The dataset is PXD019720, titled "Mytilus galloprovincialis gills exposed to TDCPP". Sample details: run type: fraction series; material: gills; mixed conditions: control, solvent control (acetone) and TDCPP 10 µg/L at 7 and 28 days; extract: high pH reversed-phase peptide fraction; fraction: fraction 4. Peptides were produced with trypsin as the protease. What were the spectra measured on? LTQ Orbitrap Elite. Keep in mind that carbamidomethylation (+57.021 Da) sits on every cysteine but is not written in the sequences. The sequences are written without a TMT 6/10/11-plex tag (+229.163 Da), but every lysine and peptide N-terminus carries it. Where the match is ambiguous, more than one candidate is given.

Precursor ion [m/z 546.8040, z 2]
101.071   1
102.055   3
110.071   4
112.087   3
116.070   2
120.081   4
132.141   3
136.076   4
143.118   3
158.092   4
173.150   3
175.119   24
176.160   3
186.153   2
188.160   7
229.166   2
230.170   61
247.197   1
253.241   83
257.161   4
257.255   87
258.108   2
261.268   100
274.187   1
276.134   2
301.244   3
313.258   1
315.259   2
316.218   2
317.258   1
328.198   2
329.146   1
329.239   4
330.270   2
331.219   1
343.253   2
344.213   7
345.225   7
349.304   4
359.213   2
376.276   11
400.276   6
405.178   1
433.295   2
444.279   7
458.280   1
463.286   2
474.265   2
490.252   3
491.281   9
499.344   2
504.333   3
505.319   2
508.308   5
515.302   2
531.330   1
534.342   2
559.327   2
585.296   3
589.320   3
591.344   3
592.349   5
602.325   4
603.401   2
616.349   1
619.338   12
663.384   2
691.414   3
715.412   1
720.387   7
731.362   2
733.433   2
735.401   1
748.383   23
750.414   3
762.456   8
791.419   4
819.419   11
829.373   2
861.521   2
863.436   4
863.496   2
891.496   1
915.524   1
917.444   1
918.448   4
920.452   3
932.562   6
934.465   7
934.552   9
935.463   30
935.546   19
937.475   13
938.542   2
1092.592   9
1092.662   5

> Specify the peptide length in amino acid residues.
Length: 7 residues.

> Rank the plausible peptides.
1) NFQEAVR (very high, 99%)

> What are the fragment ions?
{"101.071": "Q immonium", "102.055": "E immonium", "112.087": "R-17 immonium", "120.081": "F immonium", "158.092": "y(1)-17", "175.119": "y(1)", "230.170": "tag ion", "257.161": "y(2)-17", "274.187": "y(2)", "316.218": "a(1)", "328.198": "y(3)-17", "344.213": "b(1)", "345.225": "y(3)", "463.286": "a(2)", "474.265": "y(4)", "491.281": "b(2)", "585.296": "y(5)-17", "591.344": "a(3)", "602.325": "y(5)", "619.338": "b(3)", "720.387": "a(4)", "731.362": "b(4)-17", "748.383": "b(4)", "791.419": "a(5)", "819.419": "b(5)", "1092.592": "p"}

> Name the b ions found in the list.
b1, b2, b3, b4 and b5.

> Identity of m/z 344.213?
Assignment for m/z 344.213: b(1), i.e. the first residue (N), charge 1+.

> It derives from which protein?
6-phosphofructokinase (MGAL_10B043406, A0A8B6H944), residues 51 to 57.

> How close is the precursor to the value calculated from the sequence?
Error +0.7 ppm vs. calculated m/z 546.8036.